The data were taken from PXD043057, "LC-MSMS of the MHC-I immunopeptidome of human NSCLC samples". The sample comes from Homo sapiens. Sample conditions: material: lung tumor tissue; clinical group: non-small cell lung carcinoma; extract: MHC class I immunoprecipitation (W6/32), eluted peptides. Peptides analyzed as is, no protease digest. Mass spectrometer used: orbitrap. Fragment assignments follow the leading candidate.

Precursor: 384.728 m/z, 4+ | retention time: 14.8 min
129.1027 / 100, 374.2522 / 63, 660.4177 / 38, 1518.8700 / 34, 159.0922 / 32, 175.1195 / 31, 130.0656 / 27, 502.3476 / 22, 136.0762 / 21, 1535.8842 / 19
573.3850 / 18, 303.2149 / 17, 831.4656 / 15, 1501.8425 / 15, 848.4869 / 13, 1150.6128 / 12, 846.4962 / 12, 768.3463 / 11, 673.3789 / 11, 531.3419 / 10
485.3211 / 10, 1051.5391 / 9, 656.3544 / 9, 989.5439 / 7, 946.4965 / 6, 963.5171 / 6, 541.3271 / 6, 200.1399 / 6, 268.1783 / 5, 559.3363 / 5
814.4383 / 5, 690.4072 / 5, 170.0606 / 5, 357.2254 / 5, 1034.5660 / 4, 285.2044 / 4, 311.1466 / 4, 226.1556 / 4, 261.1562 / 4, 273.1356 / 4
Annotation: 136.0762 is immonium Y | 159.0922 is immonium W | 175.1195 is y1 | 200.1399 is internal AK | 268.1783 is b2-NH3 | 285.2044 is b2 | 303.2149 is y2 | 357.2254 is y3-NH3 | 374.2522 is y3 | 485.3211 is y4-NH3 | 502.3476 is y4 | 559.3363 is b4-NH3 | 573.3850 is y5 | 660.4177 is y6 | 673.3789 is b5-NH3 | 690.4072 is b5 | 846.4962 is y7 | 946.4965 is b7-NH3 | 963.5171 is b7 | 1034.5660 is b8
Ranking:
#1 KRKYNWSAKAKR | very high, 99%
Explained intensity: 50%
Backbone bonds with an ion: 8 of 11
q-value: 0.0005
Protein: Large ribosomal subunit protein eL37 (RPL37, P61927)
Protein's organism: Homo sapiens
Residues whose order the peaks leave open: K1-R2, K3-N5